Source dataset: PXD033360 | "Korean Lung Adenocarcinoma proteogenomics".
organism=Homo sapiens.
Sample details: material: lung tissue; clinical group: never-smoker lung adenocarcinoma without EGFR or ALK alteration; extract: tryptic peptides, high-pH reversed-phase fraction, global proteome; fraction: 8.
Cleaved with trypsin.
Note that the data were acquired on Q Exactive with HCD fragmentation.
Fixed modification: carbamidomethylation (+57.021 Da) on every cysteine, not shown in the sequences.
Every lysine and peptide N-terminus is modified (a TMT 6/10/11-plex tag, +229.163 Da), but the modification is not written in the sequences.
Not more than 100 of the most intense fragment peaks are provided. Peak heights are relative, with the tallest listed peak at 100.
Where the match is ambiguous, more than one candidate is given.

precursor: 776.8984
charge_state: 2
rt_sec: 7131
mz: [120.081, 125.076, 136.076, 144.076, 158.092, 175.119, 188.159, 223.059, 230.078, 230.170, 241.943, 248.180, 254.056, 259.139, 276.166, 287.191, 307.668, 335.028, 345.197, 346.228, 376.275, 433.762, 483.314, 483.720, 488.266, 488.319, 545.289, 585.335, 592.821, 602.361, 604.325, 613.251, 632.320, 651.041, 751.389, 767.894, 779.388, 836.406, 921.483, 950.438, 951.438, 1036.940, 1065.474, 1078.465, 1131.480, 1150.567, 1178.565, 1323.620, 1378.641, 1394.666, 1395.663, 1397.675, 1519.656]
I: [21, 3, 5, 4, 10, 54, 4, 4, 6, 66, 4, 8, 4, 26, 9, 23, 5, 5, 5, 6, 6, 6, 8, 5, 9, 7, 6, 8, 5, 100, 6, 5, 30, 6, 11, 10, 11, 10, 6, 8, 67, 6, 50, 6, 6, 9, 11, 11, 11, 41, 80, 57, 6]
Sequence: GSGGGSFGDNLVTR, 0.99
Molecular formula: C62[13C]4H106N19[15N]O23 | Precursor mass error: -1.4 ppm | Bonds covered: 11 of 13 | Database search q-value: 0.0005 | From protein: Prelamin-A/C (LMNA, P02545) | Location: 631-644 | Cleavage: one end was not made by the enzyme
Peak assignments:
- 175.119: y1
- 276.166: y2
- 488.319: y4
- 602.361: y5
- 921.483: y8
- 287.191: b1
- 488.266: b4
- 545.289: b5
- 632.320: b6
- 779.388: b7
- 836.406: b8
- 951.438: b9
- 1065.474: b10
- 1178.565: b11
- 158.092: y1-17
- 259.139: y2-17
- 585.335: y5-17
- 346.228: a2
- 604.325: a6
- 751.389: a7
- 1150.567: a11
- 767.894: parent-18^2
- 230.078: internal DN
- 120.081: Imm-F
- 230.170: tag ion